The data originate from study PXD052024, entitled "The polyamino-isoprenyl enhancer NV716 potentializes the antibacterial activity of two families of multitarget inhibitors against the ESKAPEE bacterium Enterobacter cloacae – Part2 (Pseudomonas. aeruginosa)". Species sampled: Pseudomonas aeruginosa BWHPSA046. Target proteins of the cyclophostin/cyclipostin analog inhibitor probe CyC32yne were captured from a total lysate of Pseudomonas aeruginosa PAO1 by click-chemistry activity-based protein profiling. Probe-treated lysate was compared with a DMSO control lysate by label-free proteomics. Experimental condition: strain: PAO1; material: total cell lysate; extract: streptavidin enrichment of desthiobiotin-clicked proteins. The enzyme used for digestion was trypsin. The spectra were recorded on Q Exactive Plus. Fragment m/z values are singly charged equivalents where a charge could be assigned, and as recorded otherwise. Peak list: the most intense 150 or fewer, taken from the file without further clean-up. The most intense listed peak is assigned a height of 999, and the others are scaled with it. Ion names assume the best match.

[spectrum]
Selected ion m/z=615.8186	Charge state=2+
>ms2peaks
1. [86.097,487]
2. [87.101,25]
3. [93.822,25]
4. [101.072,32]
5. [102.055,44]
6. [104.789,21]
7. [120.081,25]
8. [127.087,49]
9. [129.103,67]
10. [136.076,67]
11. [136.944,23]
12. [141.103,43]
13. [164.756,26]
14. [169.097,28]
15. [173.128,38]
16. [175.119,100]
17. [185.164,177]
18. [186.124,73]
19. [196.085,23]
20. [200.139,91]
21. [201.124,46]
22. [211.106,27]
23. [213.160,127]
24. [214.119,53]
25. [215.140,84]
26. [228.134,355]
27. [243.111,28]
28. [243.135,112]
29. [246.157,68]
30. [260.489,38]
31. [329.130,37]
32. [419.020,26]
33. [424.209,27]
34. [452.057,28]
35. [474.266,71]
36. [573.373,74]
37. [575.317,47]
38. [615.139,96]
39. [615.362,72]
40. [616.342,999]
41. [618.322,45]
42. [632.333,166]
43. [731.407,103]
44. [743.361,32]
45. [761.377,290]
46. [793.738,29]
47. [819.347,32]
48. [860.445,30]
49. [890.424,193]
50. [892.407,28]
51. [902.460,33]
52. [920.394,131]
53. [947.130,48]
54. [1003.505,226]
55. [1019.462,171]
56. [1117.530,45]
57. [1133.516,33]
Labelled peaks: 175.119 is y1 | 474.266 is y4 | 575.317 is y5 | 632.333 is y6 | 761.377 is y7 | 890.424 is y8 | 1003.505 is y9 | 1117.530 is y10 | 228.134 is b2 | 743.361 is y7-H2O | 211.106 is b2-NH3 | 200.139 is a2 | 215.140 is internal LE-CO | 243.135 is internal LE | 86.097 is Imm-L/I | 102.055 is Imm-E | 87.101 is Imm-L/I iso1
Call: INLEEGTAEVR (0.99)
Mods: none; Molecular formula: C51H87N15O20; Monoisotopic mass: 1229.6252 Da; Precursor mass error: -2.1 ppm; Share of listed intensity explained: 43%; Cleavages seen: 8 of 10; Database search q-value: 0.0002; Neutral mass: 1229.623 Da; Order not shown by the fragments: A8-V10